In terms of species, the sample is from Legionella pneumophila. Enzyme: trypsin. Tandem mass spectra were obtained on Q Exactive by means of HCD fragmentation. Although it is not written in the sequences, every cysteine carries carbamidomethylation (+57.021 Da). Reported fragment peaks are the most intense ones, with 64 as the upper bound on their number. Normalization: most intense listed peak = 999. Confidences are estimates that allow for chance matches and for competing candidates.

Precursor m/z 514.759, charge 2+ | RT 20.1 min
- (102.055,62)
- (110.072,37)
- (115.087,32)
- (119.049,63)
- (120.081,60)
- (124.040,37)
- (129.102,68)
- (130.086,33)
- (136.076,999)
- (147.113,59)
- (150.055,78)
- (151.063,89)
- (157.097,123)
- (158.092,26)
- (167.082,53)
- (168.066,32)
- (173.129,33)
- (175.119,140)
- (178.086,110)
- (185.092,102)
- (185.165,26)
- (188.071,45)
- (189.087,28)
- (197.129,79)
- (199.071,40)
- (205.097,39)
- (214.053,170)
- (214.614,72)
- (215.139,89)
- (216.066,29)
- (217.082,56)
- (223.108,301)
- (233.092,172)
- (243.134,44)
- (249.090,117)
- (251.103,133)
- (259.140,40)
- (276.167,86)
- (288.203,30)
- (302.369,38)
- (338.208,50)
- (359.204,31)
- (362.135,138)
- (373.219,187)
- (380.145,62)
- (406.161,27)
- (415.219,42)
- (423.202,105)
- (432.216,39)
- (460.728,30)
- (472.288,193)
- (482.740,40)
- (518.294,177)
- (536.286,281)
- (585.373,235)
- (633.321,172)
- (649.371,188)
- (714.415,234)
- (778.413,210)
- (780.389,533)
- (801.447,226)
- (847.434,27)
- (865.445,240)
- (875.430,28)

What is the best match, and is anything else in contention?
YSEILM(ox)TR
Assignment confidence: almost certain
Other candidates: none found

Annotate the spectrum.
175.119	y1
276.167	y2
423.202	y3
536.286	y4
649.371	y5
778.413	y6
865.445	y7
251.103	b2
380.145	b3
158.092	y1-NH3
259.140	y2-NH3
359.204	y3-CH4SO
472.288	y4-CH4SO
585.373	y5-CH4SO
714.415	y6-CH4SO
801.447	y7-CH4SO
847.434	y7-H2O
233.092	b2-H2O
362.135	b3-H2O
223.108	a2
189.087	SE-CO internal
199.071	SE-H2O internal
215.139	EI-CO internal
217.082	SE internal
243.134	EI internal
249.090	M(ox)T internal
102.055	E immonium
136.076	Y immonium